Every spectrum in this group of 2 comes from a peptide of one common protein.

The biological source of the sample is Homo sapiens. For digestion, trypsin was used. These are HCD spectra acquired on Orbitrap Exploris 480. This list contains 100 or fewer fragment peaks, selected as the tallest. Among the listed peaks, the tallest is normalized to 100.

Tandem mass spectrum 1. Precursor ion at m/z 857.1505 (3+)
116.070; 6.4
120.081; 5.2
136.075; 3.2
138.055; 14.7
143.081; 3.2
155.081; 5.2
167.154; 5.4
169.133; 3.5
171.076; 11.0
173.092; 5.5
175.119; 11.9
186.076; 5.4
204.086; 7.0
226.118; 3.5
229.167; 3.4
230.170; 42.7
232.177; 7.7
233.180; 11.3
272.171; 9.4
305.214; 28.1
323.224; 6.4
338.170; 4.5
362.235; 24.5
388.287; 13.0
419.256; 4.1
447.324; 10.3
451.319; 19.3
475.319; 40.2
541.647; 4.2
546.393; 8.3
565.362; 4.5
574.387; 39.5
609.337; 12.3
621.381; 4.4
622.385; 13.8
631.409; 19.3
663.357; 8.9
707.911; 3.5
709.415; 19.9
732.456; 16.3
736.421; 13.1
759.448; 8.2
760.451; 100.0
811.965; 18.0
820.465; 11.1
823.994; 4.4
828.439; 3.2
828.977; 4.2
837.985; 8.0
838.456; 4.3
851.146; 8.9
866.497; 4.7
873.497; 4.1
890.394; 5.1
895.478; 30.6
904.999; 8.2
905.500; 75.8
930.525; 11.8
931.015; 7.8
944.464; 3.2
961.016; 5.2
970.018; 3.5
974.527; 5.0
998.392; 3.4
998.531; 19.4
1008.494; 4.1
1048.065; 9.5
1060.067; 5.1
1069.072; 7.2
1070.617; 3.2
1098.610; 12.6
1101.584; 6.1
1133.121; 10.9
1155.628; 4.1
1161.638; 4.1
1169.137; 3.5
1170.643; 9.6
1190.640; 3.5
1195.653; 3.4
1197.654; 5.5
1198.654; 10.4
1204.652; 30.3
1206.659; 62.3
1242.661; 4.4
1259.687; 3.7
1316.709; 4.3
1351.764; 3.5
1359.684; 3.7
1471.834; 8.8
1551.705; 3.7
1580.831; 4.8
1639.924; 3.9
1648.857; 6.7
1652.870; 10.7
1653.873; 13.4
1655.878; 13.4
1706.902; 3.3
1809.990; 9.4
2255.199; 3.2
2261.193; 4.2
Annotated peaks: 451.319: y1+ +K[TMTpro], 565.362: y2+ +N, 622.385: y3+ +G, 709.415: y4+ +S, 838.456: y5+ +E, 895.478: y6+ +G, 707.911: y8++ +SK[TMTpro], 1471.834: y9+ +G, 736.421: y9++, 1639.924: y11+ +PA, 820.465: y11++, 1809.990: y13+ +P[Oxidation]G, 905.500: y13++, 970.018: y14++ +E, 998.531: y15++ +G, 1048.065: y16++ +V, 362.235: b1+ +[TMTpro]-G, 475.319: b2+ +L, 574.387: b3+ +V, 631.409: b4+ +G, 760.451: b5+ +E, 873.497: b6+ +P[Oxidation], 930.525: b7+ +G, 1098.610: b9+ +PA, 1155.628: b10+ +G, 1242.661: b11+ +S, 837.985: b12++ +K[TMTpro], 866.497: b13++ +G, 931.015: b14++ +E, 974.527: b15++ +S, 1060.067: b17++ +GN, 961.016: y14-H2O++, 828.977: b12-H2O++, 447.324: a2+, 546.393: a3+, 732.456: a5+, 1070.617: a9+, 851.146: parent-H2O+++, 143.081: internal P[Oxidation]G-CO, 155.081: internal GP, 171.076: internal P[Oxidation]G, 226.118: internal GPA, 305.214: whole tag
Peptide call: [TMTpro]-GLVGEP[Oxidation]GPAGSK[TMTpro]GESGNK[TMTpro]
Confidence in the match: high, 90%

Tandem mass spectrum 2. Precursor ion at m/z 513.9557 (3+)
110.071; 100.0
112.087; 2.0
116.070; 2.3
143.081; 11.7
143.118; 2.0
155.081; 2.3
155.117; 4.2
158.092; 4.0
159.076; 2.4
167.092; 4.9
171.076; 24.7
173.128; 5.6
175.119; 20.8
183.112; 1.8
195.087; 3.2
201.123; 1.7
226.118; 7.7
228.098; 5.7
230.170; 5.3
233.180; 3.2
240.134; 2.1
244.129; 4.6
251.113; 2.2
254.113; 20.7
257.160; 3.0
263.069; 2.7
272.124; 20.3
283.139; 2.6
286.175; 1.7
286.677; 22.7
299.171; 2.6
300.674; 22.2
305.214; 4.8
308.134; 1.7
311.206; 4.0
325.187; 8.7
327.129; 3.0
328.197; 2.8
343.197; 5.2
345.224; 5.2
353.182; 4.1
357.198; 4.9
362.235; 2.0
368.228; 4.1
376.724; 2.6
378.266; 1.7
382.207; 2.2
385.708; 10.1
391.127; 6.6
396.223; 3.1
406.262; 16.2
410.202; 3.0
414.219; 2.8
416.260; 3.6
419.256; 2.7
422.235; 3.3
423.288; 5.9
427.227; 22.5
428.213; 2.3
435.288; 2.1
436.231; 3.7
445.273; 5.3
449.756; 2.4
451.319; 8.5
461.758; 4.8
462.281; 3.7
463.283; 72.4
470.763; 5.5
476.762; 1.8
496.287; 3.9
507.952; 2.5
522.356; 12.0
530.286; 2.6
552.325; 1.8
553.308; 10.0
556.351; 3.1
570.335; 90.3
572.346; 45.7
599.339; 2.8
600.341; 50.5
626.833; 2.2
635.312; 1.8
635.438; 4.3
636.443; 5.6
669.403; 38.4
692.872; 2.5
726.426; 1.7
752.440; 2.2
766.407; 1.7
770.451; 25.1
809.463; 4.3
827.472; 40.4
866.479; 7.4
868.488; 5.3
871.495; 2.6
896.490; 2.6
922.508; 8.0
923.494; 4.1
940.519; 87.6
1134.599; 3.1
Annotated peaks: 175.119: y1+ +R, 345.224: y3+ +GI, 416.260: y4+ +A, 257.160: y5++ +P, 570.335: y6+ +G, 669.403: y7+ +V, 770.451: y8+ +T, 827.472: y9+ +G, 940.519: y10+ +P[Oxidation], 470.763: y10++, 1134.599: y12+ +GH, 406.262: b1+ +[TMTpro]-T, 463.283: b2+ +G, 600.341: b3+ +H, 300.674: b3++, 357.198: b4++ +P[Oxidation], 385.708: b5++ +G, 436.231: b6++ +T, 626.833: b11++, 158.092: y1-NH3+, 328.197: y3-NH3+, 496.287: y5-NH3+, 553.308: y6-NH3+, 752.440: y8-H2O+, 376.724: y8-H2O++, 809.463: y9-H2O+, 922.508: y10-H2O+, 923.494: y10-NH3+, 461.758: y10-H2O++, 530.286: y11-H2O++, 445.273: b2-H2O+, 427.227: b6-H2O++, 476.762: b7-H2O++, 378.266: a1+, 435.288: a2+, 572.346: a3+, 507.952: parent-H2O+++, 143.081: internal P[Oxidation]G-CO, 155.081: internal GP, 159.076: internal GT, 167.092: internal GH-CO, 171.076: internal P[Oxidation]G, 173.128: internal TV-CO, 183.112: internal TV-H2O, 195.087: internal GH, 201.123: internal TV, 226.118: internal GPA, 251.113: internal HP[Oxidation], 254.113: internal P[Oxidation]GT-H2O, 272.124: internal P[Oxidation]GT, 283.139: internal GPAG, 308.134: internal GHP[Oxidation], 325.187: internal VGPA, 428.213: internal P[Oxidation]GTVG, 110.071: imm. H, 112.087: imm. R-NH3, 305.214: whole tag
Peptide call: [TMTpro]-TGHP[Oxidation]GTVGPAGIR
Confidence in the match: high, 90%

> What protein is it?
Collagen alpha-2(I) chain (COL1A2, P08123).

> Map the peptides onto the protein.
GLVGEPGPAGSKGESGNK (343-360), TGHPGTVGPAGIR (1068-1080).

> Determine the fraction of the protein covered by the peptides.
31 of 1366 residues, which is 2%.